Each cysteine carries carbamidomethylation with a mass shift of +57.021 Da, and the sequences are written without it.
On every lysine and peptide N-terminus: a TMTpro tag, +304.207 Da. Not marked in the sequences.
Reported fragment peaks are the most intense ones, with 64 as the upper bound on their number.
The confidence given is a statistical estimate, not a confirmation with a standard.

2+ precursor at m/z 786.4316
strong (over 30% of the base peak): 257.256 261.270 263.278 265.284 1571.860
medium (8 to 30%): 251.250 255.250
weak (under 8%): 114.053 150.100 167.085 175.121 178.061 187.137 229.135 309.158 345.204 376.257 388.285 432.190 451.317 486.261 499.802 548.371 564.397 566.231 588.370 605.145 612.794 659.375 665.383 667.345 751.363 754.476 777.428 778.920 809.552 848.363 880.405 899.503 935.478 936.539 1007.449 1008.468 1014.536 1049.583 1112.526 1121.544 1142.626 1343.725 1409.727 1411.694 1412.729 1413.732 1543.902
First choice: AEMDEQIK
Confidence: 0.90
Other possibilities: nothing close
Monoisotopic mass: 1570.8522 Da
Precursor mass error: -2.3 ppm
Share of listed intensity explained: 33%
Cleavages seen: 6 of 7
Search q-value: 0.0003
Peaks accounted for: [(376.257, "b1"), (451.317, "y1"), (564.397, "y2"), (751.363, "b4"), (777.428, "precursor-18^2"), (880.405, "b5"), (936.539, "y5"), (1008.468, "b6"), (1049.583, "y6-18"), (1121.544, "b7"), (1571.860, "precursor")]

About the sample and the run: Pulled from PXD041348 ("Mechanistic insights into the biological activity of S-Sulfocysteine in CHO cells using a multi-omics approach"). Sampled organism(s): Cricetulus griseus. Recorded for this sample: run type: fraction series; strain: CHO-K1 GS; material: cells; extract: tryptic peptides, high pH reversed-phase fraction; fraction: fraction 1. The protease here was trypsin. Analysis was carried out on timsTOF Pro.